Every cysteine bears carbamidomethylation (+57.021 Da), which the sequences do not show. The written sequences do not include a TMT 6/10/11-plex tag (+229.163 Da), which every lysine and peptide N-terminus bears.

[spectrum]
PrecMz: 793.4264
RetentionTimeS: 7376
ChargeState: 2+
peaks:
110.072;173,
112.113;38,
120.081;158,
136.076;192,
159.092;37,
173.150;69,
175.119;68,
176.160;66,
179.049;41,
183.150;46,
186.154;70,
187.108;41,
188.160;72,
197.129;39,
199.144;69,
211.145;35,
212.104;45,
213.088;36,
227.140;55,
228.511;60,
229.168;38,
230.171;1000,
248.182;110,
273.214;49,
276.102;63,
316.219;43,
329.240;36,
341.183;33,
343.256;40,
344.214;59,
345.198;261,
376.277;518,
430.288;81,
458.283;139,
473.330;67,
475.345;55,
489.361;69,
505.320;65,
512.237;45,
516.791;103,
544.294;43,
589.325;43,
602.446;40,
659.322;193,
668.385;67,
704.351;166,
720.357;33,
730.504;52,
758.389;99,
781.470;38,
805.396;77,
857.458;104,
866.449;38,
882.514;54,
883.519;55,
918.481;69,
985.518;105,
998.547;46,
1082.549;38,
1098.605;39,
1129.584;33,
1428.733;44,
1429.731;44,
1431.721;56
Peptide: DLMDTLYEK - 99%
Modifications: only the fixed ones; Cleavages seen: 8 of 8; Protein match: Nucleolar GTP-binding protein 1 (NOG1, Q02892); Protein's organism: Saccharomyces cerevisiae; Measured neutral mass: 1584.838 Da; Order not fixed by the main ion series: none
Peak assignments: immonium Y 136.076; cleaved tag 230.171; b1 345.198; y1 376.277; a2 430.288; b2 458.283; y2 505.320; b3 589.325; y3 668.385; b4 704.351; y4 781.470; b5 805.396; y5 882.514; y5 M+1 883.519; b6 918.481

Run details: Sample from Saccharomyces cerevisiae. Sample conditions: strain: BY4743 (diploid); material: isolated nuclei. Peptides were generated by digestion with trypsin. MS/MS acquired on Q Exactive.